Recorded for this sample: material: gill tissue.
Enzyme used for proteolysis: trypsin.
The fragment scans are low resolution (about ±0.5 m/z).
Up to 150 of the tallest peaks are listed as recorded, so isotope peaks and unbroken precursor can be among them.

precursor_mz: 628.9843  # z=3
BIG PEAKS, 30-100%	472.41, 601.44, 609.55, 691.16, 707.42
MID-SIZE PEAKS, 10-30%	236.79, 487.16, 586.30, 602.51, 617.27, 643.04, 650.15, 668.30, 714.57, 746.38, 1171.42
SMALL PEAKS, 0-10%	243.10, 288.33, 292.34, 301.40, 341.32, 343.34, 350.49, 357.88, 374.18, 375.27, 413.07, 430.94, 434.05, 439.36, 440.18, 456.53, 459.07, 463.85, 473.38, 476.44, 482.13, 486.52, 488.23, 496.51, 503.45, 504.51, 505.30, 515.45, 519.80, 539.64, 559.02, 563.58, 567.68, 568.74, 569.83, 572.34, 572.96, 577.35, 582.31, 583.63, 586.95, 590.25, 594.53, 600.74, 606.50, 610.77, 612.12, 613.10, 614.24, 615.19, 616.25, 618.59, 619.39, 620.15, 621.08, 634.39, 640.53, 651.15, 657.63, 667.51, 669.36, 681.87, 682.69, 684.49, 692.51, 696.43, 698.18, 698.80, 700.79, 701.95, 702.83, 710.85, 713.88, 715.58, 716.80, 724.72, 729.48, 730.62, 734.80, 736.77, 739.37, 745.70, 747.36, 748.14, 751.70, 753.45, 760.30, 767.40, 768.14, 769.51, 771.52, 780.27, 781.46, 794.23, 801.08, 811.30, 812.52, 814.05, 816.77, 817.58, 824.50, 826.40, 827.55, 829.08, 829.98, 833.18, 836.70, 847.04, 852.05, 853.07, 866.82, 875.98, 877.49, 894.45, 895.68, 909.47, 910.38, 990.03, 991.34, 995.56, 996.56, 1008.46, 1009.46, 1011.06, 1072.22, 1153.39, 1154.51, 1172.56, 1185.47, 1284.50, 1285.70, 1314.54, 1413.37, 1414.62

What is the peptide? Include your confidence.
EVYLYPENYLEPSLR (confident)

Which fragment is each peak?
- 609.55: y(10)(2+)
- 472.41: y(4)
- 601.44: y(5)
- 691.16: y(11)(2+)
- 707.42: b(11)(2+)
- 714.57: y(6)
- 668.30: b(5)
- 643.04: b(10)(2+)
- 586.30: b(9)(2+)
- 487.16: b(4)-H2O or y(8)-H2O(2+)
- 236.79: y(4)(2+)
- 1171.42: b(9)
- 602.51: y(5)+i
- 829.08: y(13)(2+)
- 715.58: y(6)+i
- 1008.46: b(8)
- 505.30: b(4)
- 473.38: y(4)+i
- 669.36: b(5)+i
- 877.49: y(7)
- 1172.56: b(9)+i
- 375.27: y(3)
- 1009.46: b(8)+i

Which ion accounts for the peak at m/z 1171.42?
m/z 1171.42 = b(9); the first 9 residues (EVYLYPENY), charge 1+.

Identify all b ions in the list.
b4, b5, b8, b9, b10 and b11.

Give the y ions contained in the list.
y3, y4, y5, y6, y7, y10, y11 and y13.

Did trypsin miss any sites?
None present.